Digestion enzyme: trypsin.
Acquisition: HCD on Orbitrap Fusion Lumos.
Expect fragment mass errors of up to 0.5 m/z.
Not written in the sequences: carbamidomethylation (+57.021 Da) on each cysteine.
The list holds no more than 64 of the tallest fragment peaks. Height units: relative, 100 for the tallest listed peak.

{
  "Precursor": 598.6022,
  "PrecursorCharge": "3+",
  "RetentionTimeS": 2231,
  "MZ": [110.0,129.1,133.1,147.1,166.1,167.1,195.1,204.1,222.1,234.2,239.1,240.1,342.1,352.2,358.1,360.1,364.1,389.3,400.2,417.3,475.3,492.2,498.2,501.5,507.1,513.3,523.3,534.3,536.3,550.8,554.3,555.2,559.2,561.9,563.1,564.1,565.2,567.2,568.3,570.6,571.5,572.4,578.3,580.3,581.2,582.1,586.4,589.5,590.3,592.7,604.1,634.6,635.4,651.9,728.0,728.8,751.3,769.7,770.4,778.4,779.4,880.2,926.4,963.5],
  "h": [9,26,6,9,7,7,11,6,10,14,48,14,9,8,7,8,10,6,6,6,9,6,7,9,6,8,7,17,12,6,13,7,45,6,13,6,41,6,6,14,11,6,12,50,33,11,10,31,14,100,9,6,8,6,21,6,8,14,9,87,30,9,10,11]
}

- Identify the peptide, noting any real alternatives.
  #1 THTGEKPYECVQCGK (0.95)

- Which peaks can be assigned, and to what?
  H immonium (110.0), y1-H2O (129.1), y1 (147.1), y2 (204.1), b2 (239.1), y3 (364.1), y4-NH3 (475.3), y4 (492.2), a5 (498.2), y14³⁺ (565.2), y9²⁺ (570.6), p-H2O³⁺ (592.7), b11²⁺ (651.9), y12²⁺ (728.0), y13²⁺ (778.4), y7 (880.2)